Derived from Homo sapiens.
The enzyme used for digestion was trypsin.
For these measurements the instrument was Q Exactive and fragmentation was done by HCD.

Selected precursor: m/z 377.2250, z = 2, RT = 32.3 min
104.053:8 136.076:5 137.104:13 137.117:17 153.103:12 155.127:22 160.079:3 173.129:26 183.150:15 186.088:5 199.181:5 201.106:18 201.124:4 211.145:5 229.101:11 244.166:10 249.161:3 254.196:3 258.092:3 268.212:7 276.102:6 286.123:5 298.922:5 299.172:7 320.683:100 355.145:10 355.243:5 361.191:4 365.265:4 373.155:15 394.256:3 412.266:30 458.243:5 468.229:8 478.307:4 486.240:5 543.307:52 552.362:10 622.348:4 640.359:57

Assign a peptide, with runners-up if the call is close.
LPMGSIK(+8)
Reliability: 0.99

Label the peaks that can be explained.
  104.053 Imm-M
  137.117 y1-H2O
  155.127 y1
  173.129 int. SI-CO
  183.150 a2
  201.106 int. PM-CO
  201.124 int. SI
  211.145 b2
  229.101 int. PM
  258.092 int. MGS-H2O
  268.212 y2
  276.102 int. MGS
  286.123 int. PMG
  320.683 y6++
  355.243 y3
  373.155 int. PMGS
  394.256 y4-H2O
  412.266 y4
  458.243 a5
  468.229 b5-H2O
  486.240 b5
  543.307 y5
  622.348 y6-H2O
  640.359 y6

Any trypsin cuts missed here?
The peptide contains none.

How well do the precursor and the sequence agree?
Expected m/z 377.2246; deviation +1.1 ppm.

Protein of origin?
Ubiquitin domain-containing protein UBFD1 (UBFD1, O14562), residues 251 to 257.